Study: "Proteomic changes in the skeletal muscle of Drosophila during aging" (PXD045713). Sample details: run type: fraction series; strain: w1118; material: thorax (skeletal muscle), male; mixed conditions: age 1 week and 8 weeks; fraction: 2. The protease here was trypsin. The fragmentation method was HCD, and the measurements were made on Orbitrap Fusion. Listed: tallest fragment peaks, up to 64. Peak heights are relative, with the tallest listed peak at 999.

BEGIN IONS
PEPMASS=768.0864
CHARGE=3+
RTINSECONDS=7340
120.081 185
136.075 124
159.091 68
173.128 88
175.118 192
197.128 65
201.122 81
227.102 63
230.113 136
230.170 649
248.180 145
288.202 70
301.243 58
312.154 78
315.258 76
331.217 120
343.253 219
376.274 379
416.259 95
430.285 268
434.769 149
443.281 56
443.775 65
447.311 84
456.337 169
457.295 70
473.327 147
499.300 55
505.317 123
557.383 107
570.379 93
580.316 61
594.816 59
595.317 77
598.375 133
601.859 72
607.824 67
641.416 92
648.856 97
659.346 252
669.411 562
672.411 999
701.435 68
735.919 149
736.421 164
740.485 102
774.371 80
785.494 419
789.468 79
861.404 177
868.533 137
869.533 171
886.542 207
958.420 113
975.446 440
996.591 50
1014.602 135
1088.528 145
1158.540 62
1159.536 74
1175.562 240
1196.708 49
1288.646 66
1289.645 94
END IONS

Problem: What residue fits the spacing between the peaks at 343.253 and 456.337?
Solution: The gap amounts to 113.084; the matching residue is leucine or isoleucine (L/I) at residue mass 113.084.

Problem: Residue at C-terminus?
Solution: The residue is arginine (R).

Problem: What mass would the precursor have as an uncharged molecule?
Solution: Result 2301.237 Da; calc: (m/z − 1.00728) × 3.

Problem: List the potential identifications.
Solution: (+229.16)-LLTDLTQLSLNSDNEQLR [99%]

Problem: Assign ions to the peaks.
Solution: int. LS-CO at 173.13 | y1 at 175.12 | int. LS at 201.12 | int. TQ at 230.11 | cleaved tag at 230.17 | y2 at 288.20 | a1 at 315.26 | b1 at 343.25 | y3 at 416.26 | b2 at 456.34 | b3 at 557.38 | y5 at 659.35 | b4 at 672.41 | y6 at 774.37 | b5 at 785.49 | y7 at 861.40 | b6-H2O at 868.53 | b6 at 886.54 | y8-NH3 at 958.42 | y8 at 975.45 | b7-H2O at 996.59 | b7 at 1014.60 | y9 at 1088.53 | y10-NH3 at 1158.54 | y10-NH3 iso1 at 1159.54 | y10 at 1175.56 | b9-H2O at 1196.71 | y11 at 1288.65 | y11 iso1 at 1289.65

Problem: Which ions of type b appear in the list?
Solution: b1, b2, b3, b4, b5, b6 and b7.